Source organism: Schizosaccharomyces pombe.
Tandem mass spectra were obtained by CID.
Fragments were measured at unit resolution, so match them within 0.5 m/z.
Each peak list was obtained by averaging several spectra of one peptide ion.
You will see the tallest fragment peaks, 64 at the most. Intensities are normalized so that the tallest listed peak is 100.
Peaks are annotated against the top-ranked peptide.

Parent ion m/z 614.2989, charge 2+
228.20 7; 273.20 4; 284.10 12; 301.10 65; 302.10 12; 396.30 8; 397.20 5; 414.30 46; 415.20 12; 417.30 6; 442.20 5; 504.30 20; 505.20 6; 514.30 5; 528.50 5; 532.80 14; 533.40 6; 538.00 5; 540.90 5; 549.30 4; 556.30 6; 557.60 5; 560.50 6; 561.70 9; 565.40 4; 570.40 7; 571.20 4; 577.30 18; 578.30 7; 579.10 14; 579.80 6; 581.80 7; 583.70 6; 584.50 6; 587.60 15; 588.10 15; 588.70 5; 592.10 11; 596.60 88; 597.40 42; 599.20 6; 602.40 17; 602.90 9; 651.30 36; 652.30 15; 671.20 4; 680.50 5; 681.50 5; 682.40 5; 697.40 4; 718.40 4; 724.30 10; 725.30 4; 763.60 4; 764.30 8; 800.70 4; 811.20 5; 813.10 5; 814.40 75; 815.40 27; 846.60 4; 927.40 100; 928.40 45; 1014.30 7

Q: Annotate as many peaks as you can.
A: y4 (417.30) | y5 (504.30) | y6 (651.30) | y7 (814.40) | y8 (927.40) | y9++ (532.80) | b2 (301.10) | b3 (414.30) | b4 (577.30) | b5 (724.30) | b2-NH3 (284.10) | b3-H2O (396.30) | a2 (273.20) | a4 (549.30) | b3 isotope (415.20) | y5 isotope (505.20) | b4 isotope (578.30) | y6 isotope (652.30) | b5 isotope (725.30) | y7 isotope (815.40) | y8 isotope (928.40)

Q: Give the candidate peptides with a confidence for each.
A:
* YHLYFSANGR [0.99]